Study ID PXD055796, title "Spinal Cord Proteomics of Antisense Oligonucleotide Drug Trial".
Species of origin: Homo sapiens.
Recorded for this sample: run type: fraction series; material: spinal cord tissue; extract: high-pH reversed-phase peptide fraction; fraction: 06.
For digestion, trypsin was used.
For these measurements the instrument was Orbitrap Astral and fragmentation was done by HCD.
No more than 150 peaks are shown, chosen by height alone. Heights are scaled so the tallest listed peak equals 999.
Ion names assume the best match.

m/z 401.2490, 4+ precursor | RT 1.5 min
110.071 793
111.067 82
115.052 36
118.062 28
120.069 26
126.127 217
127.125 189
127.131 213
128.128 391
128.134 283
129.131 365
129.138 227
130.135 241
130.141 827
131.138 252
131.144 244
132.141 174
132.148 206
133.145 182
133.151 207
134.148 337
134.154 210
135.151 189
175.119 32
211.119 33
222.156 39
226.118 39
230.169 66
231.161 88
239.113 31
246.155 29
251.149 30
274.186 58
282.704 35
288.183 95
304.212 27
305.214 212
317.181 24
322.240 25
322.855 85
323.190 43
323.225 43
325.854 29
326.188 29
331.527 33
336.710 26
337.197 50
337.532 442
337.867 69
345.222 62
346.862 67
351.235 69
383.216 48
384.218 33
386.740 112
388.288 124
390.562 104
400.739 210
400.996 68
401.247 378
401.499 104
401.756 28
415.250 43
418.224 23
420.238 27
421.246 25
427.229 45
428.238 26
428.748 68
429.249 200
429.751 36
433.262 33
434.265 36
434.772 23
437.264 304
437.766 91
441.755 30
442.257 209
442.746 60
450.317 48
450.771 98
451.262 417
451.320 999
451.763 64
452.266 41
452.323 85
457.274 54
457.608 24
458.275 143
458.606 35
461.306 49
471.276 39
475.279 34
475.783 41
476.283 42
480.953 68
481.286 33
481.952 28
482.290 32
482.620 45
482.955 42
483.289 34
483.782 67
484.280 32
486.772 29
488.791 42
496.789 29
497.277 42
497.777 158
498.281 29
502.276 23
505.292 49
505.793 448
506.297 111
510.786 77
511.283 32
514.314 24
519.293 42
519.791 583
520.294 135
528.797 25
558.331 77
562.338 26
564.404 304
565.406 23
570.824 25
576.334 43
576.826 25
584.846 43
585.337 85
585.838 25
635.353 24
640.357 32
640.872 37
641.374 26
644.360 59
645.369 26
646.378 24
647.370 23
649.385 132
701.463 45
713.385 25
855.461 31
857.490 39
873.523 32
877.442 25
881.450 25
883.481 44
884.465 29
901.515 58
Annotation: {"451.320": "y1 +K(+304.21)", "564.404": "y2 +L", "282.704": "y2++", "701.463": "y3 +H", "351.235": "y3++", "514.314": "y6++ +PQT", "231.161": "b1++ +(+304.21)-R", "288.183": "b2++ +N", "336.710": "b3++ +P", "901.515": "b5 +QT", "451.262": "b5++", "519.791": "b6++ +H", "346.862": "b6+++", "576.334": "b7++ +L", "457.274": "y5-NH3++", "558.331": "b2-NH3", "442.257": "b5-H2O++", "442.746": "b5-NH3++", "510.786": "b6-H2O++", "873.523": "a5", "401.247": "precursor++++", "211.119": "internal TH-CO", "226.118": "internal PQ", "239.113": "internal TH", "251.149": "internal HL", "110.071": "Imm-H", "305.214": "intact tag", "126.127": "reporter", "127.125": "reporter", "127.131": "reporter", "128.128": "reporter", "128.134": "reporter", "129.131": "reporter", "129.138": "reporter", "130.135": "reporter", "130.141": "reporter", "131.138": "reporter", "131.144": "reporter", "132.141": "reporter", "132.148": "reporter", "133.145": "reporter", "133.151": "reporter", "134.148": "reporter", "134.154": "reporter", "135.151": "reporter", "401.499": "precursor++++ iso1", "451.763": "b5++ iso1", "452.266": "b5++ iso2", "452.323": "y1 iso1", "511.283": "b6-H2O++ iso1", "520.294": "b6++ iso1", "565.406": "y2 iso1"}
Putative IDs:
- (+304.21)-RNPQTHLK(+304.21): 98%
Modified residues: a TMTpro tag on the N-terminus and a TMTpro tag on K8
Calculated mass: 1600.9659 Da
Precursor error: +0.6 ppm
Matched intensity: 64%
Backbone bonds with an ion: 6 of 7
Neutral mass: 1600.967 Da